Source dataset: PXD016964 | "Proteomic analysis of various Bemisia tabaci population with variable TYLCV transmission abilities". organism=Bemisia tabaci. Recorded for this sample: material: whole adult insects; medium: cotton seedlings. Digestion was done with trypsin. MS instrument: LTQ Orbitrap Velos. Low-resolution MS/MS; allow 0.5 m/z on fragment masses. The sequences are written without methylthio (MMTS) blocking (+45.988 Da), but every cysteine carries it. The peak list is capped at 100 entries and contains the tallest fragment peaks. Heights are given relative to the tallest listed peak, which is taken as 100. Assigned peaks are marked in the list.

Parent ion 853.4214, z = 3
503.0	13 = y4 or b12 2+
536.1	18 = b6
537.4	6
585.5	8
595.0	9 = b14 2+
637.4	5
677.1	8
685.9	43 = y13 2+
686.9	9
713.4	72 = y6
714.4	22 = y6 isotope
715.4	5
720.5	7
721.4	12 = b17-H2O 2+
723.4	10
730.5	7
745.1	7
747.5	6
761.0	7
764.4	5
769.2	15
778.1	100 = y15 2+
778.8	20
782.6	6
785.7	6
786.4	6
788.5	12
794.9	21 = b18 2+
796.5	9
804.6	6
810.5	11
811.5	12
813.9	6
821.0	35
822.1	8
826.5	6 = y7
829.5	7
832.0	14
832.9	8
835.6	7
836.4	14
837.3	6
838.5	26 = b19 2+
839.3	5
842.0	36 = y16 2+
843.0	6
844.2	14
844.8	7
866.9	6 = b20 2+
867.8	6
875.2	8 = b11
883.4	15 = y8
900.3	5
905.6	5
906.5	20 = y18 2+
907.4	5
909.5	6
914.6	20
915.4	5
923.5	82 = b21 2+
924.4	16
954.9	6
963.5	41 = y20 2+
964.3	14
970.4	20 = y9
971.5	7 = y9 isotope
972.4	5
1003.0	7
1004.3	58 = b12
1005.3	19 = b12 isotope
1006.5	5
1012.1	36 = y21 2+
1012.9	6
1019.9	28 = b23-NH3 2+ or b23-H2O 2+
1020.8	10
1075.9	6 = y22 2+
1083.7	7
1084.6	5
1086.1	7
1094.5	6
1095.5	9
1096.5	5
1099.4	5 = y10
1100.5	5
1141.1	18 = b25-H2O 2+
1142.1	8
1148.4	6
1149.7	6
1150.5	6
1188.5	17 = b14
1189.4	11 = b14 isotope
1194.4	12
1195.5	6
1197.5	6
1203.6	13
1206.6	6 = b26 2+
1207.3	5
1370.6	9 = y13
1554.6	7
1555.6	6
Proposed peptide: AAHGAQPGGGAEPSPSSESGLPLDQLK, probability 99%
Calculated mass: 2557.2409 Da
Bonds covered: 13 of 26
Protein match: HTH La-type RNA-binding domain-containing protein (BEMITA_LOCUS5756, A0A9P0F2A4)
Organism: Bemisia tabaci